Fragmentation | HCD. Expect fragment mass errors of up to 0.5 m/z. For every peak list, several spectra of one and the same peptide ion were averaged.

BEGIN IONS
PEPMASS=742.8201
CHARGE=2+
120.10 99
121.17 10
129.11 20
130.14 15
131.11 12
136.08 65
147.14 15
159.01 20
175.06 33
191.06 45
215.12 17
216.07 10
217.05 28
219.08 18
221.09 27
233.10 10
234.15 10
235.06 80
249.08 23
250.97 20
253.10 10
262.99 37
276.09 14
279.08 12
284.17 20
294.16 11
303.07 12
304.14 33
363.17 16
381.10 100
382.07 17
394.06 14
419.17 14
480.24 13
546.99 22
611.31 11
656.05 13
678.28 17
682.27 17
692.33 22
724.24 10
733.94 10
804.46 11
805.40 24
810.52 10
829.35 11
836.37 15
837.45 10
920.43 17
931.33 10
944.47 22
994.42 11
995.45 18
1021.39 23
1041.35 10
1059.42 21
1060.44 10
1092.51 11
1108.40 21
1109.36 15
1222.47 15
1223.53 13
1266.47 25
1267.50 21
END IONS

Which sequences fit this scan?
FDYDDFDSVPHK (confidence 99%)

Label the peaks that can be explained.
381.10 = y3; 235.06 = a2; 136.08 = Y immonium; 262.99 = b2; 944.47 = y8; 1059.42 = y9; 129.11 = y1-18; 284.17 = y2; 382.07 = y3+i; 682.27 = y6; 363.17 = y3-18; 147.14 = y1; 1222.47 = y10; 1223.53 = y10+i; 480.24 = y4; 656.05 = b5; 829.35 = y7; 733.94 = p-18^2; 1060.44 = y9+i

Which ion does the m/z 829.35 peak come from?
The ion at m/z 829.35 is y7, corresponding to the last 7 residues (FDSVPHK), charge 1+.

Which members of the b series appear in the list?
b2 and b5.